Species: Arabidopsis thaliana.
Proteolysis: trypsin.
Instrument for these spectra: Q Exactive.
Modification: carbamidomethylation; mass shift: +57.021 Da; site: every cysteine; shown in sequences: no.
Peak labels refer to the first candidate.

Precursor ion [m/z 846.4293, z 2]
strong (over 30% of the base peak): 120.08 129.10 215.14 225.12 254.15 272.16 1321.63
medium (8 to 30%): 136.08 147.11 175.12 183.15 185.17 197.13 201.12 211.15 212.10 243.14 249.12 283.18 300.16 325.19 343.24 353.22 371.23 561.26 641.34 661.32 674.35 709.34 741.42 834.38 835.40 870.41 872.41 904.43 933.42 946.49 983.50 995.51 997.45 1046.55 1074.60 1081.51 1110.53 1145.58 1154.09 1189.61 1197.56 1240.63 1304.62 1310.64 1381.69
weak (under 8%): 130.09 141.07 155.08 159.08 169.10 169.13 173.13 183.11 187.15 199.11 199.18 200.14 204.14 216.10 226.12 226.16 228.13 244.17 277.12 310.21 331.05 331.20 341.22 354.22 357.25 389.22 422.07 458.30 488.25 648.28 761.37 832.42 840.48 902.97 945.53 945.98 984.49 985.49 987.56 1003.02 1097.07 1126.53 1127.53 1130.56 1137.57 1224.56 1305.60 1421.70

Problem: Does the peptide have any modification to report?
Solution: No modifications to list.

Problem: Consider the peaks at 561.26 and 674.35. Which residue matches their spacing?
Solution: The observed gap, 113.09, agrees with the residue mass of leucine or isoleucine (L/I), 113.08.

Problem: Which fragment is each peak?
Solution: 254.15 [b3-H2O] | 1321.63 [y12] | 129.10 [y1-H2O] | 272.16 [b3] | 136.08 [Y immonium] | 997.45 [y9] | 561.26 [y6] | 147.11 [y1] | 834.38 [y8] | 353.22 [b4-H2O] | 325.19 [internal PNL] | 1110.53 [y10] | 674.35 [y7] | 661.32 [y12 2+] | 371.23 [b4] | 343.24 [a4] | 1224.56 [y11] | 648.28 [internal PNLYC] | 130.09 [y1-NH3] | 159.08 [b2] | 761.37 [internal PNLYCI] | 389.22 [y4] | 310.21 [internal LVP] | 204.14 [y2] | 141.07 [b2-H2O] | 488.25 [internal PNLY] | 244.17 [a3]

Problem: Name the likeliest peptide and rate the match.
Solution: GTLVPNLYCIGDANGK
Confidence: firm

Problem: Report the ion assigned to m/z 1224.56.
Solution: Peak m/z 1224.56 -> y11: the last 11 residues (NLYCIGDANGK), charge 1+.

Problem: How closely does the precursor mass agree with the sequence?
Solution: Calculated m/z: 846.4247; error: +5.4 ppm.

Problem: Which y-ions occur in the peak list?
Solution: y1, y2, y4, y6, y7, y8, y9, y10, y11 and y12.